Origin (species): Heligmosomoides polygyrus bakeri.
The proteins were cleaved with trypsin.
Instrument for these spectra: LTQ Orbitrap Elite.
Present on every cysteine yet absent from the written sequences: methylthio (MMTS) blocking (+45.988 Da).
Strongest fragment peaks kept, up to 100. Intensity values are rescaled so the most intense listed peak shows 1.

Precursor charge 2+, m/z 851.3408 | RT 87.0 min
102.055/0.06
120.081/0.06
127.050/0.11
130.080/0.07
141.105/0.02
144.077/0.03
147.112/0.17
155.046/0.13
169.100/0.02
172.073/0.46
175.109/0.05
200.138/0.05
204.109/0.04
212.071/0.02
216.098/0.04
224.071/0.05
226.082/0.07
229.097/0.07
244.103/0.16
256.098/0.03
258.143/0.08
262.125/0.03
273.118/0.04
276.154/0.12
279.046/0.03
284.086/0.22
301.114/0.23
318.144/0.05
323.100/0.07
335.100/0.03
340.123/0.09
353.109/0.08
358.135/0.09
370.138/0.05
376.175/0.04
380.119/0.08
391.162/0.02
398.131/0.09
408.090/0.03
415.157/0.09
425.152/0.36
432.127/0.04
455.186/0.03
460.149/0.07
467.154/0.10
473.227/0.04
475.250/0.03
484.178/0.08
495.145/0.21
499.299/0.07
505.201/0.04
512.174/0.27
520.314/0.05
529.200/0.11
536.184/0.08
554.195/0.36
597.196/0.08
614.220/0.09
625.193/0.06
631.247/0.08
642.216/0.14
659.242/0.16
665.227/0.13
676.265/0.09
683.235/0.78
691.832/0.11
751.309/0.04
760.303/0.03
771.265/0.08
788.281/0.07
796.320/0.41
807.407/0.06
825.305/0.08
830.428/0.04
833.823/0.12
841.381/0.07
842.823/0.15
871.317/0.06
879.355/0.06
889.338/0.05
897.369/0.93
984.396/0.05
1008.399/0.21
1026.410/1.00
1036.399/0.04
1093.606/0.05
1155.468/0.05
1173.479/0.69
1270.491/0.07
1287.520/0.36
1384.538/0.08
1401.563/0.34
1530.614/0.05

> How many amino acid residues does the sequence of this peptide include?
The peptide is 14 residues long.

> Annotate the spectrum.
m/z 147.112: y1 +K
m/z 276.154: y2 +Q[+0.9840]
m/z 425.152: y3 +C
m/z 554.195: y4 +E
m/z 683.235: y5 +E
m/z 796.320: y6 +I
m/z 897.369: y7 +T
m/z 1026.410: y8 +E
m/z 1173.479: y9 +F
m/z 1287.520: y10 +N
m/z 1401.563: y11 +N
m/z 1530.614: y12 +E
m/z 172.073: b2 +GN
m/z 301.114: b3 +E
m/z 415.157: b4 +N
m/z 529.200: b5 +N
m/z 676.265: b6 +F
m/z 258.143: y2-H2O
m/z 536.184: y4-H2O
m/z 665.227: y5-H2O
m/z 879.355: y7-H2O
m/z 1008.399: y8-H2O
m/z 1155.468: y9-H2O
m/z 1270.491: y10-NH3
m/z 1384.538: y11-NH3
m/z 155.046: b2-NH3
m/z 284.086: b3-NH3
m/z 398.131: b4-NH3
m/z 512.174: b5-NH3
m/z 659.242: b6-NH3
m/z 788.281: b7-NH3
m/z 889.338: b8-NH3
m/z 144.077: a2
m/z 273.118: a3
m/z 842.823: p-NH3^2+
m/z 279.046: int(EC)
m/z 340.123: int(NEN-H2O)
m/z 358.135: int(NEN)
m/z 391.162: int(NFE)
m/z 408.090: int(EEC)
m/z 473.227: int(ETIE)
m/z 505.201: int(ENNF)
m/z 102.055: imm(E)
m/z 120.081: imm(F)

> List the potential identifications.
#1 GNENNFETIEECQ[+0.9840]K [99%]

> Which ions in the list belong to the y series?
y1, y2, y3, y4, y5, y6, y7, y8, y9, y10, y11 and y12.

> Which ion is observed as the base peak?
Peak at m/z 1026.410, assigned y8: the last 8 residues (ETIEECQK), charge 1+.

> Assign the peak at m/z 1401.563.
The peak at m/z 1401.563 is the ion y11, which here means the last 11 residues (NNFETIEECQK), charge 1+.